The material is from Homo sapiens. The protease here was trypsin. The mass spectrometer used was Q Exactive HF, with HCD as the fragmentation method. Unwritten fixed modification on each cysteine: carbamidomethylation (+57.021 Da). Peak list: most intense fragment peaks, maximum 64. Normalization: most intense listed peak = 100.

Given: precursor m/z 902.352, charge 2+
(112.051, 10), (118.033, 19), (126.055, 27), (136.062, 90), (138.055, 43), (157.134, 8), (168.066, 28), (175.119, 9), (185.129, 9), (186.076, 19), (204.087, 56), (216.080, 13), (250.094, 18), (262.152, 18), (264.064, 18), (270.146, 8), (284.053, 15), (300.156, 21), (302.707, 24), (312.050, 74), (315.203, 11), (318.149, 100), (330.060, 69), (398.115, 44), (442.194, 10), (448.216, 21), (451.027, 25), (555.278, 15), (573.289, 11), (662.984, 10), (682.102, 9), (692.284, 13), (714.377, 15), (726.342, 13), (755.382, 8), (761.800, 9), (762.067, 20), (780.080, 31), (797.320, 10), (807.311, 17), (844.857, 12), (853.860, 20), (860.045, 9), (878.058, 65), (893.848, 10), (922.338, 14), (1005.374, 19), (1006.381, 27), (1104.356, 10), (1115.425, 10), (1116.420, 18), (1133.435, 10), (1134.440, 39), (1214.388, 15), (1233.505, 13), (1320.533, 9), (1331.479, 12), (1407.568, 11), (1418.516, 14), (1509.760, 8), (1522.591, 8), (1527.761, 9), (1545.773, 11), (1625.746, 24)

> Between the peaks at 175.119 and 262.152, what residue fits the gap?
The two peaks differ by 87.033; this matches serine (S), residue mass 87.032.

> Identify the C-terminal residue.
Arginine, R.

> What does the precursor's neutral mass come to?
In daltons, 1802.689, from (m/z − 1.00728) × 2.

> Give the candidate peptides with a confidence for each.
IADSSVQT[+79.9663]DDEDGESR - secure, 99%

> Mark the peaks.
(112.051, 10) n/a, (118.033, 19) n/a, (126.055, 27) n/a, (136.062, 90) n/a, (138.055, 43) n/a, (157.134, 8) a2+, (168.066, 28) n/a, (175.119, 9) y1+, (185.129, 9) b2+, (186.076, 19) n/a, (204.087, 56) n/a, (216.080, 13) n/a, (250.094, 18) n/a, (262.152, 18) y2+, (264.064, 18) n/a, (270.146, 8) n/a, (284.053, 15) n/a, (300.156, 21) b3+, (302.707, 24) n/a, (312.050, 74) n/a, (315.203, 11) n/a, (318.149, 100) n/a, (330.060, 69) n/a, (398.115, 44) n/a, (442.194, 10) n/a, (448.216, 21) y4+, (451.027, 25) n/a, (555.278, 15) b6-H2O+, (573.289, 11) b6+, (662.984, 10) n/a, (682.102, 9) n/a, (692.284, 13) y6+, (714.377, 15) n/a, (726.342, 13) n/a, (755.382, 8) n/a, (761.800, 9) n/a, (762.067, 20) n/a, (780.080, 31) n/a, (797.320, 10) n/a, (807.311, 17) y7+, (844.857, 12) n/a, (853.860, 20) n/a, (860.045, 9) n/a, (878.058, 65) n/a, (893.848, 10) n/a, (922.338, 14) y8+, (1005.374, 19) y9-H3PO4+, (1006.381, 27) n/a, (1104.356, 10) n/a, (1115.425, 10) n/a, (1116.420, 18) n/a, (1133.435, 10) y10-H3PO4+, (1134.440, 39) n/a, (1214.388, 15) y10-NH3+, (1233.505, 13) n/a, (1320.533, 9) n/a, (1331.479, 12) n/a, (1407.568, 11) n/a, (1418.516, 14) n/a, (1509.760, 8) n/a, (1522.591, 8) n/a, (1527.761, 9) n/a, (1545.773, 11) n/a, (1625.746, 24) n/a

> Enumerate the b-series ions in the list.
b2, b3 and b6.

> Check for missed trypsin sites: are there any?
The peptide contains none.

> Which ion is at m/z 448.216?
mz=448.216; ion=y4+; description=the last 4 residues (GESR), charge 1+